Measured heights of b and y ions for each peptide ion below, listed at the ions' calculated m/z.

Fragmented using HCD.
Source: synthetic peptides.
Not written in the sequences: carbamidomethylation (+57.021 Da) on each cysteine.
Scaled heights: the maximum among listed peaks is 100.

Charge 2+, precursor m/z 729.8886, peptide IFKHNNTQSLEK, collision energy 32
147.113	18	y1
261.160	10	b2
389.255	13	b3
476.271	15	y4
535.765	56	y9++
599.812	70	y10++
656.836	5	b11++
673.347	37	y11++
705.378	5	y6
819.421	14	y7
933.464	56	y8
983.506	4	b8
1070.538	100	b9
1183.622	10	b10
1198.617	13	y10
1312.664	11	b11

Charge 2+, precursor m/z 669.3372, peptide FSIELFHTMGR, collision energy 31
175.119	13	y1
232.140	8	y2
235.108	28	b2
301.147	3	y5++
348.192	2	b3
363.181	20	y3
374.682	8	y6++
431.224	18	y7++
464.229	41	y4
477.234	19	b4
495.745	20	y8++
552.287	38	y9++
590.318	12	b5
595.803	36	y10++
601.287	88	y5
748.356	100	y6
861.440	70	y7
874.446	3	b7
990.483	81	y8
1103.567	25	y9
1190.599	10	y10

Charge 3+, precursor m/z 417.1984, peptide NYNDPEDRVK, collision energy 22
147.113	6	y1
201.645	2	y3++
259.158	7	y4++
278.114	14	b2
323.680	5	y5++
372.206	100	y6++
402.282	2	y3
429.719	25	y7++
486.741	81	y8++
507.183	6	b4
517.309	8	y4
568.273	40	y9++
646.352	3	y5
743.405	15	y6

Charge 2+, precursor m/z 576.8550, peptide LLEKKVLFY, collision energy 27
182.081	39	y1
227.175	68	b2
329.150	69	y2
356.218	11	b3
399.250	3	y6++
412.784	3	b7++
442.234	4	y3
463.771	29	y7++
484.313	4	b4
486.318	51	b8++
520.313	73	y8++
612.408	7	b5
669.397	18	y5
711.476	31	b6
797.492	36	y6
824.560	59	b7
926.535	100	y7
971.629	23	b8
1039.619	13	y8

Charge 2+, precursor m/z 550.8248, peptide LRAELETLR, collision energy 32
175.119	92	y1
270.192	21	b2
288.203	8	y2
341.230	3	b3
356.703	2	b6++
389.251	44	y3
407.227	7	b7++
470.272	24	b4
494.283	18	y8++
518.293	17	y4
583.356	13	b5
631.377	40	y5
712.399	53	b6
760.420	21	y6
813.446	47	b7
831.457	100	y7
926.531	34	b8

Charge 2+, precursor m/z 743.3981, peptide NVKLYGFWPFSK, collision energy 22
147.113	5	y1
214.119	23	b2
234.145	10	y2
342.214	15	b3
381.213	2	y3
455.298	45	b4
478.266	58	y4
618.361	24	b5
626.829	2	b10++
636.842	100	y10++
664.345	17	y5
670.345	2	b11++
675.382	5	b6
686.377	9	y11++
811.414	7	y6
822.451	10	b7
868.435	38	y7
1008.530	25	b8
1031.499	62	y8
1105.583	2	b9
1144.583	57	y9
1252.651	8	b10
1272.678	27	y10
1339.683	4	b11

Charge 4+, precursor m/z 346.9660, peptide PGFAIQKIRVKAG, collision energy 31
147.076	18	y2
155.081	43	b2
275.171	6	y3
302.150	100	b3
322.216	10	y6++
361.905	2	y10+++
373.187	82	b4
374.240	3	y4
386.264	35	y7++
410.928	3	y11+++
429.935	4	y12+++
450.293	20	y8++
486.271	6	b5
506.835	16	y9++
530.341	18	y5
542.353	29	y10++
643.425	38	y6
771.520	21	y7
899.578	10	y8

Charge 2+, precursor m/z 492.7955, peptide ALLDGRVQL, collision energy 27
132.102	10	y1
185.128	50	b2
260.160	3	y2
298.213	6	b3
400.735	18	y7++
413.239	3	b4
427.248	3	b8++
457.277	4	y8++
572.352	26	y5
626.362	2	b6
687.378	71	y6
725.430	4	b7
800.462	100	y7
853.489	6	b8
913.547	1	y8

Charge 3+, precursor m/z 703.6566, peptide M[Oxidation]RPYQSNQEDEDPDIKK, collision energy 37
147.113	16	y1
275.208	36	y2
282.634	3	b4++
300.689	9	y5++
304.144	27	b2
346.663	14	b5++
388.292	33	y3
390.179	6	b6++
401.197	2	b3
447.200	7	b7++
503.319	8	y4
511.230	6	b8++
564.260	47	b4
600.372	100	y5
692.318	47	b5
779.350	20	b6
844.441	10	y7
893.393	22	b7
959.468	23	y8
1021.452	4	b8
1088.511	12	y9
1150.495	1	b9
1216.569	2	y10
1265.521	1	b10
1330.612	2	y11

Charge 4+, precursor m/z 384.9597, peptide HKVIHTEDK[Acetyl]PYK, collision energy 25
147.113	24	y1
204.118	31	y3++
266.161	7	b2
308.190	6	b5++
310.176	42	y2
358.714	6	b6++
365.230	5	b3
407.229	100	y3
423.235	15	b7++
478.314	4	b4
480.749	55	b8++
565.801	20	b9++
615.373	8	b5
716.420	3	b6
960.490	1	b8